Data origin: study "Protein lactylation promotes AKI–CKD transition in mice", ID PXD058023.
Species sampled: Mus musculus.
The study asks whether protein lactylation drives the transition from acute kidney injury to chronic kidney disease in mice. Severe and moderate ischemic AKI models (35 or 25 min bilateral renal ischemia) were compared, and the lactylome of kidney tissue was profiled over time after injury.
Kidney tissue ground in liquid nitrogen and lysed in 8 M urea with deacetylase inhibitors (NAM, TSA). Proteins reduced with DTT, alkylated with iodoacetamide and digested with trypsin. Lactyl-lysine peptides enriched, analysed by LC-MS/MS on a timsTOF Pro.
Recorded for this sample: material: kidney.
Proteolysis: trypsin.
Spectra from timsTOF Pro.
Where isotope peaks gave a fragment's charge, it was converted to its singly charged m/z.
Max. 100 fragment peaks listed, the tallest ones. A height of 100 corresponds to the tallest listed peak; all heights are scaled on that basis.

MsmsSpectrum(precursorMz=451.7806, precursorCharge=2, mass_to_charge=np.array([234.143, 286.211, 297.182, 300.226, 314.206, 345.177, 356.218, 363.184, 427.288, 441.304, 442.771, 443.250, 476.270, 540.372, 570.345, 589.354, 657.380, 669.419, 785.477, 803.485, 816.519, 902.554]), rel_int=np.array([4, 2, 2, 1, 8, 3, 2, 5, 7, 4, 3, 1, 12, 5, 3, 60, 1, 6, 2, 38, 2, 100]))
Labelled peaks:
234.143,y_2 +SK
363.184,y_3 +E
476.270,y_4 +I
589.354,y_5 +L
803.485,y_6 +K[+86.0368]
314.206,b_2 +VK[+86.0368]
427.288,b_3 +L
540.372,b_4 +I
669.419,b_5 +E
345.177,y_3-H2O
785.477,y_6-H2O
297.182,b_2-NH3
286.211,a_2
442.771,prec-H2O 2+
902.554,prec
356.218,LIE internal
441.304,K[+86.0368]LI internal
443.250,LIES internal
570.345,K[+86.0368]LIE internal
Leading candidate: VK[+86.0368]LIESK (90%)
Mods: hydroxyisobutyrylation on K2; Precursor mass error: -2.0 ppm; Explained intensity: 98%; Bond coverage: 5 of 6; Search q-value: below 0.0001; Observed mass: 901.547 Da